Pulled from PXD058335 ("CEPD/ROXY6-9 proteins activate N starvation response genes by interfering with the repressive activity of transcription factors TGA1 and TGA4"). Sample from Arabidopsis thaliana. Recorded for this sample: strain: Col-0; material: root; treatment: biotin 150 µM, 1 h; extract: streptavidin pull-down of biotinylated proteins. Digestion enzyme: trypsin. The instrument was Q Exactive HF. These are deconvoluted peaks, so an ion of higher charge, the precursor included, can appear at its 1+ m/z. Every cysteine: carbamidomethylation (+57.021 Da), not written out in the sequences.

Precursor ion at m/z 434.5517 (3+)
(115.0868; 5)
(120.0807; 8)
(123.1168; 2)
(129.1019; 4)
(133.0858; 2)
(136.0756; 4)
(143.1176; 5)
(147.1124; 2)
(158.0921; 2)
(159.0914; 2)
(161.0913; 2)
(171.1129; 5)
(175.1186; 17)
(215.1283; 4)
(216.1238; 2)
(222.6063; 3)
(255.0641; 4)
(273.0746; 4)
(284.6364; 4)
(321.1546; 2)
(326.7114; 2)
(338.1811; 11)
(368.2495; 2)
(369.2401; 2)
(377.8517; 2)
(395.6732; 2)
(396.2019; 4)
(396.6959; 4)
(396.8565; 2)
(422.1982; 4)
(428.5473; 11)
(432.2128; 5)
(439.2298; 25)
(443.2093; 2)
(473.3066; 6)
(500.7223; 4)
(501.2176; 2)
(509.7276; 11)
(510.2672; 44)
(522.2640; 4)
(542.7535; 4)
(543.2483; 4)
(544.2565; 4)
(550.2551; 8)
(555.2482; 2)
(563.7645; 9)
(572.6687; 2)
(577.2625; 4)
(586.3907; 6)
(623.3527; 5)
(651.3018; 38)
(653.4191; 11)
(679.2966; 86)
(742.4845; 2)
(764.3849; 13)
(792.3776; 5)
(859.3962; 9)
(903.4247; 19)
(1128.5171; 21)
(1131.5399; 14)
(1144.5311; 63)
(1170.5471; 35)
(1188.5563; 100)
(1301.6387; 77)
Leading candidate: LGLDIEIATYR with a calcium ion in place of two protons (+37.947 Da); the site is not settled (prob. 0.90)
Measured neutral mass: 1300.633 Da
Peak labels: 136.0756 Y immonium, 143.1176 a2, 158.0921 y1-NH3, 171.1129 b2, 175.1186 y1, 321.1546 y2-NH3, 338.1811 y2, 377.8517 y9 3+, 395.6732 y6 2+, 396.8565 y10 3+, 422.1982 y3-NH3, 428.5473 parent-H2O 3+, 439.2298 y3, 443.2093 y7-H2O 2+, 500.7223 y8-H2O 2+, 501.2176 y8-NH3 2+, 509.7276 y8 2+, 510.2672 y4, 623.3527 y5, 651.3018 a6, 679.2966 b6, 764.3849 a7, 792.3776 b7, 903.4247 y7, 1131.5399 y9, 1170.5471 y10-H2O, 1188.5563 y10, 1301.6387 parent